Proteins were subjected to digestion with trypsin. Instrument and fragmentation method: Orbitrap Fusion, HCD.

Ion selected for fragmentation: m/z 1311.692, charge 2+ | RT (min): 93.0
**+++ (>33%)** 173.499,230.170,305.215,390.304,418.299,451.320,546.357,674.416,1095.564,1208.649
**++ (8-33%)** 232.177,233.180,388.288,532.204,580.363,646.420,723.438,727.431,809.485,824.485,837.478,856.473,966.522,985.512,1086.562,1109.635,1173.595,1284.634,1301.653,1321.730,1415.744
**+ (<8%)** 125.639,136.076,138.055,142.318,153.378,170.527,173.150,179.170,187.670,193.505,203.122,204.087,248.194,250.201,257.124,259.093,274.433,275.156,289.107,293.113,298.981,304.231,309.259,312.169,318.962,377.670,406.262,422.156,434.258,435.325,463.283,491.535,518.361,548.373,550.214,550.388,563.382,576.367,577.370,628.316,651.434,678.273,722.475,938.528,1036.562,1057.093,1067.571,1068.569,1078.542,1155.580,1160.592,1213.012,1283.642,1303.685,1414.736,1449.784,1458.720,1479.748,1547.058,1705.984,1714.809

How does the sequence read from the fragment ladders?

For the precursor at m/z 1311.692 in charge state 2+, the neutral mass is 2621.369 Da.

The y series is read from the C-terminus and starts from water plus a proton (19.018):
y1 451.320: +432.302 = K(+304.21)
y2 580.363: +129.043 = E
y3 727.431: +147.068 = F
y4 856.473: +129.042 = E
y5 985.512: +129.039 = E
y6 1086.562: +101.050 = T
y7 1173.595: +87.033 = S
y8 1301.653: +128.058 = Q
y9 1414.736: +113.083 = L/I
Interval from the last y ion to the full peptide (MH+): 1207.64 = residues not identified by this step

The b series goes from the N-terminus, and its starting value is a proton (1.007):
b1 418.299: +417.292 = L/I with the terminal +304.21
b2 546.357: +128.058 = Q
b3 674.416: +128.059 = Q
b4 837.478: +163.062 = Y
b5 966.522: +129.044 = E
b6 1095.564: +129.042 = E
b7 1208.649: +113.085 = L/I
b8 1321.730: +113.081 = L/I
b9 1449.784: +128.054 = Q

The peptide (tmtpro)-LQQYEEIIQSTEEFEK(tmtpro) is the match, with a theoretical mass of 2621.372 Da. These steps cannot tell L from I.

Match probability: 99%
Fragment annotation: 451.320 (y1+); 580.363 (y2+); 727.431 (y3+); 856.473 (y4+); 985.512 (y5+); 1086.562 (y6+); 1173.595 (y7+); 1301.653 (y8+); 1414.736 (y9+); 418.299 (b1+); 546.357 (b2+); 674.416 (b3+); 837.478 (b4+); 966.522 (b5+); 1095.564 (b6+); 1208.649 (b7+); 1321.730 (b8+); 1449.784 (b9+); 1155.580 (y7-H2O+); 1283.642 (y8-H2O+); 1284.634 (y8-NH3+); 1078.542 (b6-NH3+); 390.304 (a1+); 518.361 (a2+); 646.420 (a3+); 809.485 (a4+); 938.528 (a5+); 1067.571 (a6+); 257.124 (int. QQ); 259.093 (int. EE); 293.113 (int. YE); 422.156 (int. YEE); 550.214 (int. QYEE); 136.076 (Y immonium); 305.215 (intact tag); 1068.569 (a6+ isotope)